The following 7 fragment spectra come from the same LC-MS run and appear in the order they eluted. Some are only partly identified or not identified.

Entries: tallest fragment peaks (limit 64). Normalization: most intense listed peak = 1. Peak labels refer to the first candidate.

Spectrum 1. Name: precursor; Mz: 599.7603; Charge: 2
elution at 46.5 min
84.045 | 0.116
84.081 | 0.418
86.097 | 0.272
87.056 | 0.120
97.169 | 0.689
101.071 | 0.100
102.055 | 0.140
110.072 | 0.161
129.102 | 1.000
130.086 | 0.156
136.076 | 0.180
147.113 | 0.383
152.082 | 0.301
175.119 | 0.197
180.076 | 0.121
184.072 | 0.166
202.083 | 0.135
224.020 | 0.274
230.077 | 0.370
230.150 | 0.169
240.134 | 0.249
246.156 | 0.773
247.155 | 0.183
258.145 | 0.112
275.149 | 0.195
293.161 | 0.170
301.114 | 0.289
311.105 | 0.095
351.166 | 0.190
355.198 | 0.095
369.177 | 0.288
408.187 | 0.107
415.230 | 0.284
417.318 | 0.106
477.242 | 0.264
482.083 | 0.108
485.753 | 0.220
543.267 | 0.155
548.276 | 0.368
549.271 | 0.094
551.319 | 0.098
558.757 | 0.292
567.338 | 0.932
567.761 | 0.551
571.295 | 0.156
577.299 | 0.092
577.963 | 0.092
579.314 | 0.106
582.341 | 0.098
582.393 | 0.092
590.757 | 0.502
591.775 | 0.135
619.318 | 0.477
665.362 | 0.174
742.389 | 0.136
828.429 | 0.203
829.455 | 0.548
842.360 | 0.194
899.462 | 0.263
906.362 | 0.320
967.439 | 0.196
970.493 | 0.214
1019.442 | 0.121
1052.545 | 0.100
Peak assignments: 84.05 imm E-H2O, 86.10 imm L/I, 102.06 imm E, 110.07 imm H, 152.08 a(1), 175.12 y(1), 180.08 b(1), 246.16 y(2), 275.15 b(2)-H2O, 293.16 b(2), 408.19 b(3), 567.76 prec-CH4SO^2, 590.76 prec-H2O^2, 842.36 y(8)-CH4SO, 906.36 y(8), 1019.44 y(9)
Best match: [+42.0106]-HLDEM[+15.9949]PGDAR
Estimated confidence: favoured

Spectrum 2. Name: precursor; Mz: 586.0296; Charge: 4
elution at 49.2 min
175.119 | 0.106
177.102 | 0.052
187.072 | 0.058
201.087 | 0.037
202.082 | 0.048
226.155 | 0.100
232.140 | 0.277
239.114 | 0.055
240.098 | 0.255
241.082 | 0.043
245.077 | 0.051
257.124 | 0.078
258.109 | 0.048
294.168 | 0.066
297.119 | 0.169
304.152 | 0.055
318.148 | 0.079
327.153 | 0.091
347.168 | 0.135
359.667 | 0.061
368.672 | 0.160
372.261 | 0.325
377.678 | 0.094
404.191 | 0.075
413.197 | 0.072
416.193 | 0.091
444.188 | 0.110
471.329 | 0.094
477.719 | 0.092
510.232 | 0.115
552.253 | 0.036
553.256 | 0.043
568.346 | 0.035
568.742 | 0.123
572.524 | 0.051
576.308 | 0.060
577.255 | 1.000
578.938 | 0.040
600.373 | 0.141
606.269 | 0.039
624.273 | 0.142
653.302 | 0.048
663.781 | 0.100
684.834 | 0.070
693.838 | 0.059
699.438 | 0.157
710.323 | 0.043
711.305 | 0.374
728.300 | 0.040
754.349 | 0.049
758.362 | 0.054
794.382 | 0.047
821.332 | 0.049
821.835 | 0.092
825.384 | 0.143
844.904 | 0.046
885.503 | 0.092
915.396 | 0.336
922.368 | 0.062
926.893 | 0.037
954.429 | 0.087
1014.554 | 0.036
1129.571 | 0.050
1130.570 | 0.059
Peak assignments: 294.17 b(2), 318.15 b(5)-H2O^2, 327.15 b(5)^2, 368.67 b(6)-H2O^2, 372.26 y(3), 377.68 b(6)^2, 404.19 b(7)-H2O^2, 413.20 b(7)^2, 471.33 y(4), 477.72 b(8)^2, 552.25 b(4), 553.26 b(4) 13C, 600.37 y(5), 606.27 b(10)^2, 653.30 b(5), 663.78 b(11)^2, 684.83 y(12)-H2O^2, 693.84 y(12)^2, 699.44 y(6), 728.30 b(12)^2, 754.35 b(6), 758.36 y(13)^2, 821.33 b(14)^2, 821.84 b(14)^2 13C, 825.38 b(7), 885.50 y(8), 954.43 b(8), 1014.55 y(9), 1129.57 y(10), 1130.57 y(10) 13C
Best match: RHEETTAEQEDEGEVEVPKK as its M+1 isotope
Estimated confidence: secure

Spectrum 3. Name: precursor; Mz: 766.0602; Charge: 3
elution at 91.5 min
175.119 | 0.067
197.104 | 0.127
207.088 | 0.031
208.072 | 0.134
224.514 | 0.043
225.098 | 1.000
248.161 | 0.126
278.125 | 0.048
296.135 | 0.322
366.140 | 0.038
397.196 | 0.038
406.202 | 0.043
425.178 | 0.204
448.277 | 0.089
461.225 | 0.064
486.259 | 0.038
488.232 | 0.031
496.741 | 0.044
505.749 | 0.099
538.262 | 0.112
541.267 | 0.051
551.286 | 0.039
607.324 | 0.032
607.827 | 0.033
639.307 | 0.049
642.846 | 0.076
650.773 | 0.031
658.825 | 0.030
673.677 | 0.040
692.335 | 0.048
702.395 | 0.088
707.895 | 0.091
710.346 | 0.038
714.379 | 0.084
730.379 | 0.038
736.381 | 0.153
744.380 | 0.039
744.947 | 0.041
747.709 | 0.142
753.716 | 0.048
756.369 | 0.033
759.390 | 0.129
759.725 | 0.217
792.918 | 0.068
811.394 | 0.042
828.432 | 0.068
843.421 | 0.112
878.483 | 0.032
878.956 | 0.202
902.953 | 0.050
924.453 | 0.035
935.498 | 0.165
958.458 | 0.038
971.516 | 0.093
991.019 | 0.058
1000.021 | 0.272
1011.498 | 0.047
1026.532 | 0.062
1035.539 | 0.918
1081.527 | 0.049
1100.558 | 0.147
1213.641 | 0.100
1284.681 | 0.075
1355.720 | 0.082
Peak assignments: 197.10 a(2), 207.09 b(2)-H2O, 225.10 b(2), 248.16 y(2), 278.13 b(3)-H2O, 296.14 b(3), 397.20 b(8)-H2O^2, 406.20 b(8)^2, 425.18 b(4), 448.28 y(4), 461.23 b(9)-H2O^2, 486.26 y(8)^2, 496.74 b(10)-H2O^2, 505.75 b(10)^2, 538.26 b(5), 541.27 b(11)^2, 607.32 y(10)^2, 607.83 y(10)^2 13C, 639.31 b(6), 642.85 y(11)^2, 692.34 b(7)-H2O, 710.35 b(7), 714.38 y(6), 736.38 y(20)^3, 759.39 prec-H2O^3, 759.73 prec-H2O^3 13C, 792.92 y(14)^2, 811.39 b(8), 828.43 y(15)^2, 843.42 y(7), 878.96 y(16)^2, 935.50 y(17)^2, 958.46 b(18)-H2O^2, 971.52 y(8), 991.02 y(18)-H2O^2, 1000.02 y(18)^2, 1026.53 y(19)-H2O^2, 1035.54 y(19)^2, 1081.53 b(11), 1100.56 y(9), 1213.64 y(10), 1284.68 y(11), 1355.72 y(12)
Best match: SHAELTATQAALEKEHESITK as its M+2 isotope
Estimated confidence: secure

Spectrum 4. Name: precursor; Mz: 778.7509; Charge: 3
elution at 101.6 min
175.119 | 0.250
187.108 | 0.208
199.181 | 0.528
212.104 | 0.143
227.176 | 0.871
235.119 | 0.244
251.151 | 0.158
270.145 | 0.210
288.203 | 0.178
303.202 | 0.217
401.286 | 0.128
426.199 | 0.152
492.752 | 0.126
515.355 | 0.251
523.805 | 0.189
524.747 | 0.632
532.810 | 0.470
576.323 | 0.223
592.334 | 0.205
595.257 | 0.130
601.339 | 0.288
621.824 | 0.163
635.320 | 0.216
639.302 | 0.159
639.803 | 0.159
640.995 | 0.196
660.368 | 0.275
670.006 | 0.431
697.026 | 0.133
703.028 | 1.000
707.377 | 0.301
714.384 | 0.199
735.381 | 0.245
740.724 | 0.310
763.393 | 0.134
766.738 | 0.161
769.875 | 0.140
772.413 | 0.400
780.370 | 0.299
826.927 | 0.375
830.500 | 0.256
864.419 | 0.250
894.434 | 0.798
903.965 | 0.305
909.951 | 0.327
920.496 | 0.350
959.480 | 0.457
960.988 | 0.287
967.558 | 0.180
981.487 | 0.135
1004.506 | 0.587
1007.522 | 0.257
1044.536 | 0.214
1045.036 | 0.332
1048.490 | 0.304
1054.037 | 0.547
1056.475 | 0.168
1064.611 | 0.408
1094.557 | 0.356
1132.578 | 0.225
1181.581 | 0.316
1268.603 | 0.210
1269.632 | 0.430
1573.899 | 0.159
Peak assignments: 187.11 int. VS, 199.18 a(2), 227.18 b(2), 235.12 int. HP, 303.20 y(3), 515.36 y(5), 523.81 y(10)-H2O^2, 532.81 y(10)^2, 592.33 y(11)-H2O^2, 601.34 y(11)^2, 635.32 b(11)^2, 670.01 y(18)^3, 703.03 y(19)^3, 707.38 y(13)^2, 740.72 y(20)^3, 772.41 prec-H2O^3, 826.93 y(15)-NH3^2, 830.50 y(8), 903.97 y(16)^2, 909.95 b(16)^2, 920.50 b(8), 959.48 b(17)^2, 960.99 y(17)^2, 967.56 y(9), 1004.51 y(18)^2, 1007.52 b(18)-NH3^2, 1044.54 b(19)^2, 1045.04 y(19)-H2O^2, 1054.04 y(19)^2, 1064.61 y(10), 1132.58 b(10), 1269.63 b(11)
Best match: ILVSNHQQPDHPHSLDVIGVK as its M+1 isotope
Estimated confidence: secure

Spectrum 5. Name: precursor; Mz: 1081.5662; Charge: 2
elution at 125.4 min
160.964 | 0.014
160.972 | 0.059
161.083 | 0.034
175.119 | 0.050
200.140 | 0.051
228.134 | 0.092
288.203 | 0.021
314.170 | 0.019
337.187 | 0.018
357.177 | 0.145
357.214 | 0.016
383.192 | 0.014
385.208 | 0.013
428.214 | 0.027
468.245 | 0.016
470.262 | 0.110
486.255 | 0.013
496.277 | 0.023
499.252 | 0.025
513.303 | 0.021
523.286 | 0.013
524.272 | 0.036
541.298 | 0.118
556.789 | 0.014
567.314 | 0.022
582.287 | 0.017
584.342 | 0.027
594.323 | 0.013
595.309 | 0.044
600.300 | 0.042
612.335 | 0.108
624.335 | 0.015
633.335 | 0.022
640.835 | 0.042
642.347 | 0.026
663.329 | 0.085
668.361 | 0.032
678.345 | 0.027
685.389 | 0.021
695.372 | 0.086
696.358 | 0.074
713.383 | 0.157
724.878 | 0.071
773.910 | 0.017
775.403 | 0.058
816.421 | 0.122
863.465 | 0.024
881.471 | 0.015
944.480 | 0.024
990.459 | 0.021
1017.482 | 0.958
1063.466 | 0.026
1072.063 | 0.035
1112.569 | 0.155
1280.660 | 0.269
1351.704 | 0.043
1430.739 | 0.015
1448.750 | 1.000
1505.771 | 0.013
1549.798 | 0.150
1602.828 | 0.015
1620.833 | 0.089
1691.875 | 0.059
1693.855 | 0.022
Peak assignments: 175.12 y(1), 200.14 a(2), 228.13 b(2), 288.20 y(2), 314.17 int. ELA, 337.19 int. PAPA, 357.18 b(3), 357.21 int. LAAT, 385.21 int. ELAA, 470.26 b(4), 513.30 a(5), 523.29 b(5)-H2O, 524.27 b(5)-NH3, 541.30 b(5), 556.79 y(10)^2, 584.34 a(6), 594.32 b(6)-H2O, 595.31 b(6)-NH3, 612.34 b(6), 640.84 y(12)^2, 685.39 a(7), 695.37 b(7)-H2O, 696.36 b(7)-NH3, 713.38 b(7), 724.88 y(14)^2, 775.40 y(15)^2, 816.42 y(7), 863.47 b(9)-H2O, 881.47 b(9), 944.48 y(8), 1072.06 prec-H2O^2, 1112.57 y(10), 1280.66 y(12), 1351.70 y(13), 1430.74 y(14)-H2O, 1448.75 y(14), 1549.80 y(15), 1602.83 y(16)-H2O, 1620.83 y(16), 1691.88 y(17)
Best match: NIELAATPAPAPAQPSSQELR as its M+1 isotope
Estimated confidence: secure

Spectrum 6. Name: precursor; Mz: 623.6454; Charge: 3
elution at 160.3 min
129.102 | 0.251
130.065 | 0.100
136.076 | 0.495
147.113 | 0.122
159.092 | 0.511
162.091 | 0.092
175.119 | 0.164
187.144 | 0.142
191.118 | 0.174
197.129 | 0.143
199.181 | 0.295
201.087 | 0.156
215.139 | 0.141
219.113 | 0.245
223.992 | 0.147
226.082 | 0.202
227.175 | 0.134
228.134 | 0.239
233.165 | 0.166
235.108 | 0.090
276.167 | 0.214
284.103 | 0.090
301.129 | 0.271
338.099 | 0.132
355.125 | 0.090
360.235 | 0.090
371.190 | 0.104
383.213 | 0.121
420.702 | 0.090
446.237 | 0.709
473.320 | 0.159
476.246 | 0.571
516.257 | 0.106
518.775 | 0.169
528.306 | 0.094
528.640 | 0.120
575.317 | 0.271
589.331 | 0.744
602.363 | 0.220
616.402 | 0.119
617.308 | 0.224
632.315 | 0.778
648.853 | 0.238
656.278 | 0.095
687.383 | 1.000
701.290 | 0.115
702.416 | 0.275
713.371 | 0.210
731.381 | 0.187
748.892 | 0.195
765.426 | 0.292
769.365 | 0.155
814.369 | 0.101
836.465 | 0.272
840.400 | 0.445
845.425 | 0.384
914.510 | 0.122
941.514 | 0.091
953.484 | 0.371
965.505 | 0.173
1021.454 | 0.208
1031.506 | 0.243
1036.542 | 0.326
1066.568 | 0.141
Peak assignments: 129.10 y(1)-H2O, 136.08 imm Y, 147.11 y(1), 226.08 b(2)-NH3, 355.13 b(3)-NH3, 360.24 y(3), 383.21 y(6)^2, 473.32 y(4), 518.78 y(9)^2, 575.32 y(10)^2, 602.36 y(5), 617.31 prec-H2O^3, 648.85 y(11)^2, 701.29 b(6)-H2O, 713.37 y(12)^2, 748.89 y(13)^2, 765.43 y(6), 814.37 b(7)-H2O, 836.47 y(7), 965.51 y(8), 1036.54 y(9)
Best match: QNEAEFLAEAYEIGRK as its M+1 isotope
Estimated confidence: secure

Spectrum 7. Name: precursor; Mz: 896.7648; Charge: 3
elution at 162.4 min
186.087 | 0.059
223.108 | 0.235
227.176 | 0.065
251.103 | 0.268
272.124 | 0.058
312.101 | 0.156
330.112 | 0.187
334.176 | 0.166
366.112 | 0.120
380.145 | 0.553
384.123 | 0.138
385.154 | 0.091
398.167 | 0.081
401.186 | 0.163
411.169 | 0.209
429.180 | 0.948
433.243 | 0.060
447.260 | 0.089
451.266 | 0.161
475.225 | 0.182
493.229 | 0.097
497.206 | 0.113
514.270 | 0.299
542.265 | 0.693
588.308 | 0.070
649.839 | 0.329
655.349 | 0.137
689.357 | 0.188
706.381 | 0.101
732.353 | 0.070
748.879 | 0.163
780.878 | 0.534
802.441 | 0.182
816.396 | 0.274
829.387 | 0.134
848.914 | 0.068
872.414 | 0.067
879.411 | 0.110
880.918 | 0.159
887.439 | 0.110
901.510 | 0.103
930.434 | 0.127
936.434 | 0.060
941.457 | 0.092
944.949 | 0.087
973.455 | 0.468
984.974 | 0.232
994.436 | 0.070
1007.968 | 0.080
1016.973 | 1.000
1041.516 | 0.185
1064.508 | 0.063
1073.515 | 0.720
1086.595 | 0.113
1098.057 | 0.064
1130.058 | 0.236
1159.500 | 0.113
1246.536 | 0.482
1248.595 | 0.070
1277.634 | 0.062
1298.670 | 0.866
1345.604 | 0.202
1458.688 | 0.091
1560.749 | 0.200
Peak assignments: 186.09 int. GQ, 227.18 int. IL, 312.10 b(2)-H2O, 330.11 b(2), 401.19 a(3), 411.17 b(3)-H2O, 429.18 b(3), 451.27 y(3), 514.27 a(4), 542.27 b(4), 655.35 b(5), 732.35 y(12)^2, 748.88 y(13)-CH4SO^2, 780.88 y(13)^2, 816.40 y(14)^2, 848.91 y(15)-CH4SO^2, 880.92 y(15)^2, 936.43 y(16)-NH3^2, 941.46 y(17)-CH4SO^2, 944.95 y(16)^2, 973.46 y(17)^2, 984.97 y(18)-CH4SO^2, 1007.97 y(18)-H2O^2, 1016.97 y(18)^2, 1041.52 y(19)-CH4SO^2, 1064.51 y(19)-H2O^2, 1073.52 y(19)^2, 1098.06 y(20)-CH4SO^2, 1130.06 y(20)^2, 1277.63 y(10), 1560.75 y(13)
Best match: C[+125.0477]TVILSGQEAPGEGEHKIM[+15.9949]DYIR as its M+1 isotope
Estimated confidence: secure

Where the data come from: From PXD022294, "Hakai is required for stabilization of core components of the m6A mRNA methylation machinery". Material from Drosophila melanogaster was analysed. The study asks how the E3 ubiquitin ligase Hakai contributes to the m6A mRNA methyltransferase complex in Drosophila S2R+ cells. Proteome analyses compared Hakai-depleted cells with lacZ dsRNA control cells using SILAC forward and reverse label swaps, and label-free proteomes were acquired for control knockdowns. Recorded for this sample: strain: S2R+; material: cells; genotype: control knockdown (lacZ dsRNA). The protease used was trypsin. Acquired on Q Exactive Plus with HCD.